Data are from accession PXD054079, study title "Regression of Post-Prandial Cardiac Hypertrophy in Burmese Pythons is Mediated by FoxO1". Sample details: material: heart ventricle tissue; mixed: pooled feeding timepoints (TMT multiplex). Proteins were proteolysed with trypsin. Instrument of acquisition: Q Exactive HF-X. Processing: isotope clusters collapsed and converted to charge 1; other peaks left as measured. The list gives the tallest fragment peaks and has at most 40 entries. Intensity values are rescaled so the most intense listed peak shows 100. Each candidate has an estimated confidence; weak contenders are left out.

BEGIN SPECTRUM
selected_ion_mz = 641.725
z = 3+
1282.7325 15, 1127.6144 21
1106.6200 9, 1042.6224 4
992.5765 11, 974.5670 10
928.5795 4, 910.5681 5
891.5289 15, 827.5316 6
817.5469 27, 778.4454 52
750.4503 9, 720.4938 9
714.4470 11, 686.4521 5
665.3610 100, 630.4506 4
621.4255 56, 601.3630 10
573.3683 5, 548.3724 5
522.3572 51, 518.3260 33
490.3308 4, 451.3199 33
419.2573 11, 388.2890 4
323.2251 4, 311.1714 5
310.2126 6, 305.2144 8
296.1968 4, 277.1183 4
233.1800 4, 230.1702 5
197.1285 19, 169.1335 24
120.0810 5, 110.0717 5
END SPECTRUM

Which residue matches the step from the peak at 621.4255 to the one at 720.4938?
That is a gap of 99.0683, so it matches valine (V) (residue mass 99.0684).

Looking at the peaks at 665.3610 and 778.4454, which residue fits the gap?
It works out to 113.0844, which fits leucine or isoleucine (L/I) (residue mass 113.0841).

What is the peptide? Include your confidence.
(tmtpro)-NVM(ox)ILTNPVVAK(tmtpro)
Confidence: 0.99
Close rivals: n/a

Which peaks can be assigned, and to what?
451.3199 = y1; 522.3572 = y2; 621.4255 = y3; 720.4938 = y4; 817.5469 = y5; 573.3683 = y8^2; 419.2573 = b1; 518.3260 = b2; 665.3610 = b3; 778.4454 = b4; 891.5289 = b5; 992.5765 = b6; 1106.6200 = b7; 601.3630 = b3-CH4SO; 714.4470 = b4-CH4SO; 827.5316 = b5-CH4SO; 928.5795 = b6-CH4SO; 974.5670 = b6-H2O; 1042.6224 = b7-CH4SO; 490.3308 = a2; 750.4503 = a4; 169.1335 = internal PV-CO; 197.1285 = internal PV; 296.1968 = internal PVV; 311.1714 = internal NPV; 305.2144 = tag ion

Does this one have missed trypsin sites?
The peptide contains none.

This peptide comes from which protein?
Testin (TES, A0A9F2R0M0), residues 90 to 101.

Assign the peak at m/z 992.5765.
That peak, m/z 992.5765, is b6: the first 6 residues (NVMILT), charge 1+.

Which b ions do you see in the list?
b1, b2, b3, b4, b5, b6 and b7.